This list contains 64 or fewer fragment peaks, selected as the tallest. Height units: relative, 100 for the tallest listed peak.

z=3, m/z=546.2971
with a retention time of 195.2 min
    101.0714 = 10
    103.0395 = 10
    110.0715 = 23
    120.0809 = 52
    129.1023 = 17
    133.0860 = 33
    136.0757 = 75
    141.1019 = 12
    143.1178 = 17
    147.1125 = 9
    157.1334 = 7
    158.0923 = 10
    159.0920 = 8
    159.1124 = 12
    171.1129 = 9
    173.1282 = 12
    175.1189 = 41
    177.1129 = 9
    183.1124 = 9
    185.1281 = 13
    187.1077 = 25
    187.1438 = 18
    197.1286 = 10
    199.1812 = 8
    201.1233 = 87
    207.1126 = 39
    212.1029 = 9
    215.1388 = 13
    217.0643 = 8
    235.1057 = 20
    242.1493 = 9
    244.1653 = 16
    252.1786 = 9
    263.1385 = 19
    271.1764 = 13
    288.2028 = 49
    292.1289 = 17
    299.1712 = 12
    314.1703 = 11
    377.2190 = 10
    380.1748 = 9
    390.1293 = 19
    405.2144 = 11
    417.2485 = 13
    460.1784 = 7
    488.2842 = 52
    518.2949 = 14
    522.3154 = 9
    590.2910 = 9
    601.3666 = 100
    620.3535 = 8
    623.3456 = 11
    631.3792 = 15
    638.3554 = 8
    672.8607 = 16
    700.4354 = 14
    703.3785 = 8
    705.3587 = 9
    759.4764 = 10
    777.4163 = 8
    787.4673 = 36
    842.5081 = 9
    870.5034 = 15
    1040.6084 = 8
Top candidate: YAGLQGLM[+15.9949]SVLAEIR
Probability: 0.99
Molecular formula: C72H121N19O22S; Error: +2.5 ppm; Intensity explained: 55%; Protein match: Glycogen debranching enzyme (AGL, P35573); Position in protein: 933-947; Measured neutral mass: 1635.869 Da
Fragment ions:
  101.0714 imm(Q)
  136.0757 imm(Y)
  143.1178 int GL-CO
  157.1334 int LA-CO
  158.0923 y1-NH3
  159.1124 int SV-CO
  171.1129 int GL
  175.1189 y1
  185.1281 int LA
  187.1077 int SV
  207.1126 a2
  235.1057 b2
  242.1493 int LQ
  271.1764 y2-NH3
  288.2028 y2
  292.1289 b3
  299.1712 int GLQ
  314.1703 int LAE
  377.2190 a4
  405.2144 b4
  417.2485 y3
  488.2842 y4
  590.2910 b6
  601.3666 y5
  700.4354 y6
  703.3785 b7
  787.4673 y7
  870.5034 y8-CH4SO
  1040.6084 y10-CH4SO

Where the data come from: This one is from Homo sapiens. Experimental condition: material: breast tumour tissue (FFPE) spiked with super-SILAC mix. The peptides come from proteins digested with trypsin. The technique used to fragment the peptides was HCD.